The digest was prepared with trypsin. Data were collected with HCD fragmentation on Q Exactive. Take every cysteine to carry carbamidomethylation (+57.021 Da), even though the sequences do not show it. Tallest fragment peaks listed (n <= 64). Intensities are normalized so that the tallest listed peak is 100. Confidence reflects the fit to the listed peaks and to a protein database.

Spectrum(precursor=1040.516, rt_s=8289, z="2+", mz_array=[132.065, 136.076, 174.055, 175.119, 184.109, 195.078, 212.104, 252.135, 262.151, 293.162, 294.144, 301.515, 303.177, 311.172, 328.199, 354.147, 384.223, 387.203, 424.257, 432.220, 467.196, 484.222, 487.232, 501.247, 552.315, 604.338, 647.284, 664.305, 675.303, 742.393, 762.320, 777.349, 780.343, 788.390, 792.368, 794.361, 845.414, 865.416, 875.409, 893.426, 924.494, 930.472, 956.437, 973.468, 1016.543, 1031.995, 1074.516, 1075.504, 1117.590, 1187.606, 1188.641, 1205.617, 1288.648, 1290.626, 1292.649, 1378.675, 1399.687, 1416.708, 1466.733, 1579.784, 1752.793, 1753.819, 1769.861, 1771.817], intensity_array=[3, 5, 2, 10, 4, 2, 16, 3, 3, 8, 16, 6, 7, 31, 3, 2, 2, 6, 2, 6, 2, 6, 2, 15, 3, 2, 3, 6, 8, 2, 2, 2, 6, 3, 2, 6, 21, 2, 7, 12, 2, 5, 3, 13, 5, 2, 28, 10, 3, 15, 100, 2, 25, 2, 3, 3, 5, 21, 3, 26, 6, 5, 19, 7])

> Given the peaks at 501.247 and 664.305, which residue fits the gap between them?
They sit 163.058 apart, and that matches tyrosine (Y) (residue mass 163.063).

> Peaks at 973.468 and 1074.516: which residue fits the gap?
The gap is 101.048, which matches threonine (T), residue mass 101.048.

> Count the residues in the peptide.
Length: 17 residues.

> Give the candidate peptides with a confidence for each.
NPVW[Trp->Kynurenin]YQTLTQGLNEEQR
How sure: 90%

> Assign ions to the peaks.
[(175.119, "y1"), (303.177, "y2"), (432.220, "y3"), (675.303, "y5"), (788.390, "y6"), (845.414, "y7"), (973.468, "y8"), (487.232, "y8++"), (1074.516, "y9"), (1187.606, "y10"), (1288.648, "y11"), (1416.708, "y12"), (1579.784, "y13"), (1769.861, "y14"), (212.104, "b2"), (311.172, "b3"), (501.247, "b4"), (664.305, "b5"), (792.368, "b6"), (893.426, "b7"), (1292.649, "b11"), (956.437, "y8-NH3"), (1399.687, "y12-NH3"), (1752.793, "y14-NH3"), (195.078, "b2-NH3"), (293.162, "b3-H2O"), (294.144, "b3-NH3"), (484.222, "b4-NH3"), (647.284, "b5-NH3"), (875.409, "b7-H2O"), (184.109, "a2"), (865.416, "a7"), (1031.995, "precursor-NH3++"), (354.147, "internal W[Trp->Kynurenin]Y"), (387.203, "internal PVW[Trp->Kynurenin]"), (136.076, "Y immonium")]